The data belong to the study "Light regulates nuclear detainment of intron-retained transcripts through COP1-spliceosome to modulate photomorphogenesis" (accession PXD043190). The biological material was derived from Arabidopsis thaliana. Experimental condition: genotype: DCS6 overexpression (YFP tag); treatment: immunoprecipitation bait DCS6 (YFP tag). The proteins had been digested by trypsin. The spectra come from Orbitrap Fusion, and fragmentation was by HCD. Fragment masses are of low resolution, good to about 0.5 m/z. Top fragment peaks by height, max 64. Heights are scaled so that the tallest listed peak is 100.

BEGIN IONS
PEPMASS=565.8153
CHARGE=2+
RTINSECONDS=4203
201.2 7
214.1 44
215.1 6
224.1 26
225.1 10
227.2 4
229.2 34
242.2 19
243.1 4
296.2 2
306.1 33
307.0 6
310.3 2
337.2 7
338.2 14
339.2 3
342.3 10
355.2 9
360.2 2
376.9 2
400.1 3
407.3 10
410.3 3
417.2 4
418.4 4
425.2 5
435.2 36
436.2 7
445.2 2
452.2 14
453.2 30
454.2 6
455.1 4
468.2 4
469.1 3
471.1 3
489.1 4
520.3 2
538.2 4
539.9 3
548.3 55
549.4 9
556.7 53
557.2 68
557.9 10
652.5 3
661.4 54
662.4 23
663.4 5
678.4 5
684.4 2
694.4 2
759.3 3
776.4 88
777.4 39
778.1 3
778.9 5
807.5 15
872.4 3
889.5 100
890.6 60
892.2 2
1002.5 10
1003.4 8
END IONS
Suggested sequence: QLLDLIEMR [0.99]
Modifications: none; Molecular formula: C49H87N13O15S; Calculated mass: 1129.6165 Da; Precursor error: -0.4 ppm; Matched intensity: 77%
Fragment matches:
  214.1 a2
  224.1 b2-18
  242.2 b2
  306.1 y2
  337.2 b3-18
  338.2 b3-17
  355.2 b3
  417.2 y3-18
  435.2 y3
  436.2 y3 isotope
  445.2 y7^2
  452.2 b4-18
  453.2 b4-17
  454.2 b4-17 isotope
  548.3 y4
  549.4 y4 isotope
  557.2 precursor-18^2
  661.4 y5
  662.4 y5 isotope
  678.4 b6-18
  759.3 y6-17
  776.4 y6
  777.4 y6 isotope
  807.5 b7-18
  872.4 y7-17
  889.5 y7
  890.6 y7 isotope
  1002.5 y8
  1003.4 y8 isotope